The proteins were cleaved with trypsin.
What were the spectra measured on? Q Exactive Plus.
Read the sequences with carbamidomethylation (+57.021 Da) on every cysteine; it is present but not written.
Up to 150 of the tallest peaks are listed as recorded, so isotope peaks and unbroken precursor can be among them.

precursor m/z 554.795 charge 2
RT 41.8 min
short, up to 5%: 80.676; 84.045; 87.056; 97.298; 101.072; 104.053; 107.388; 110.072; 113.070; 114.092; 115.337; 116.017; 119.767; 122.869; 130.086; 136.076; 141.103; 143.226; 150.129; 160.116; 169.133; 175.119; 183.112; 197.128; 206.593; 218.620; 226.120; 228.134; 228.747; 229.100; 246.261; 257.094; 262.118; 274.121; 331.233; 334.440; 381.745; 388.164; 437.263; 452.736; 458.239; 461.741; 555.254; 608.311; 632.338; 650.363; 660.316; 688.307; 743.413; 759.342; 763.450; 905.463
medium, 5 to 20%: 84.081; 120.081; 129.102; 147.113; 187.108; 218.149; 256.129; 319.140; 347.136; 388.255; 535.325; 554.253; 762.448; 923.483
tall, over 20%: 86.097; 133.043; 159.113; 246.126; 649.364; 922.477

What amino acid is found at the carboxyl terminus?
Residue: lysine (K).

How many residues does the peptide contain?
It contains 10 residues.

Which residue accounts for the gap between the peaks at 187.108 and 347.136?
Subtraction gives 160.028, which matches the residue mass of cysteine (C) with carbamidomethylation (160.031).

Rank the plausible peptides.
* SVCLNFGLAK (99%)

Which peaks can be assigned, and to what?
159.113 is a2+; 133.043 is imm C(cam); 86.097 is imm L/I; 649.364 is y6+; 922.477 is y8+; 246.126 is internal CL-CO; 187.108 is b2+; 762.448 is y7+; 120.081 is imm F; 147.113 is y1+; 535.325 is y5+; 388.255 is y4+; 129.102 is y1-H2O+; 923.483 is y8+ iso1; 218.149 is y2+; 84.081 is imm K-NH3; 347.136 is b3+; 319.140 is a3+; 388.164 is internal CLN; 130.086 is y1-NH3+; 650.363 is y6+ iso1; 274.121 is internal CL; 461.741 is y8++; 87.056 is imm N; 632.338 is y6-NH3+; 763.450 is y7+ iso1; 331.233 is y3+; 262.118 is internal NF; 905.463 is y8-NH3+; 160.116 is a2+ iso1; 228.134 is internal LN

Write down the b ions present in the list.
b2 and b3.

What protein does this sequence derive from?
glutamine--tRNA ligase (TGGT1_217460, S7V1H6), residues 293 to 302.